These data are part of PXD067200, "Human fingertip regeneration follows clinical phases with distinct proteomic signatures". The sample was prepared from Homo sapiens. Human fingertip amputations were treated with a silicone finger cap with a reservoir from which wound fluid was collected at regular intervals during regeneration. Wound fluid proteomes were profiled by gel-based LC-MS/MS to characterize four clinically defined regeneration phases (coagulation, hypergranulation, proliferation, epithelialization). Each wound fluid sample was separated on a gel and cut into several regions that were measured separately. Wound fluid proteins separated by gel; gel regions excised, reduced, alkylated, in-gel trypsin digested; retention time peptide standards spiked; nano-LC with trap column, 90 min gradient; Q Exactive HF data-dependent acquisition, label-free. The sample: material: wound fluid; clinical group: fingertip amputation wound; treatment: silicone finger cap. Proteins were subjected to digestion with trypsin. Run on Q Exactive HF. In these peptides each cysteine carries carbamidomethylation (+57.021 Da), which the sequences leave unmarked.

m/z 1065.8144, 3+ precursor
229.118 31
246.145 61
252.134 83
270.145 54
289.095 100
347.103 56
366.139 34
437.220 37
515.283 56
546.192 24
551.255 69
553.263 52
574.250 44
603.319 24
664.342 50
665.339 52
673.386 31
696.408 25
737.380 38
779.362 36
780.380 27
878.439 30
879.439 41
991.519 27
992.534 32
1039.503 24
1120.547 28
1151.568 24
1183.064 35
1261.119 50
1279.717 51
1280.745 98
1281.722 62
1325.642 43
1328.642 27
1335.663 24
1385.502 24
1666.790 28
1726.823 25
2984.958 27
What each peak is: 553.263 y5, 737.380 y7, 1183.064 y19++, 1261.119 y21++, 1325.642 y22++, 347.103 b3, 546.192 b5, 673.386 y7-CH4SO
Leading candidate: GECQAEGVLFFQ[+0.9840]GDREWFWDLATGTM[+15.9949]K, 50%; alternatively none of these, 50%